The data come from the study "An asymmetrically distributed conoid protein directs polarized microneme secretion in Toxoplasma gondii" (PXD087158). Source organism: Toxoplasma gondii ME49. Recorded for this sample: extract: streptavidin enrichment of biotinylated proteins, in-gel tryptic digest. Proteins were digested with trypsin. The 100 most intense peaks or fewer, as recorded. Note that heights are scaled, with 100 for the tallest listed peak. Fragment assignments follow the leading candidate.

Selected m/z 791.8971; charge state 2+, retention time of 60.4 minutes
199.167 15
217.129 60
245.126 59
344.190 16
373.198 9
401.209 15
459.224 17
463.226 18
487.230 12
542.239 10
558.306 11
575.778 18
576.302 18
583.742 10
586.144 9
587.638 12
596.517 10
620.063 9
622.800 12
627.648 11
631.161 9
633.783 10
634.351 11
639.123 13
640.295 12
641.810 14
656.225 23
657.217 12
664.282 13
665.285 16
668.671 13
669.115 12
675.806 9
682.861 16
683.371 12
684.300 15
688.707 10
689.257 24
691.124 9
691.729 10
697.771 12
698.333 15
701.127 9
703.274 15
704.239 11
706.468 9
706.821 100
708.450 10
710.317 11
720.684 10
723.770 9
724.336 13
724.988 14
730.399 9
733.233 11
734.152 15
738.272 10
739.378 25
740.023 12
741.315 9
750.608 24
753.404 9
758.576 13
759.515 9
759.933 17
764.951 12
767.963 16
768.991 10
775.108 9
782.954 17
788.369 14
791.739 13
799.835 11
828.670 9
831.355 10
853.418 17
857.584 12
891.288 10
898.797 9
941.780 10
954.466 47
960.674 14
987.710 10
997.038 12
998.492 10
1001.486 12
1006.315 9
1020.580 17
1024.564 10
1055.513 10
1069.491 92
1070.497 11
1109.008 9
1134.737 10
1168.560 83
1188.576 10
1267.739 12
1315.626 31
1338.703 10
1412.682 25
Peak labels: 463.226 y4 | 739.378 y6 +YI | 853.418 y7 +N | 954.466 y8 +T | 1069.491 y9 +D | 1168.560 y10 +V | 1315.626 y11 +F | 1412.682 y12 +P | 245.126 y2-NH3 | 558.306 y5-H2O | 575.778 y10-H2O++ | 698.333 y12-NH3++ | 459.224 int PFVD | 1070.497 y9 isotope
Match: GIPFVDTNYINSSR
Reliability: 99%
Competing matches: none
Mods: none; Molecular formula: C70H107N19O23; Calculated mass: 1581.7787 Da; Precursor mass error: +0.6 ppm; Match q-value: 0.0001; Taxon: Toxoplasma gondii; Measured neutral mass: 1581.780 Da; Order not fixed by the main ion series: G1-I2, Y9-I10, N11-R14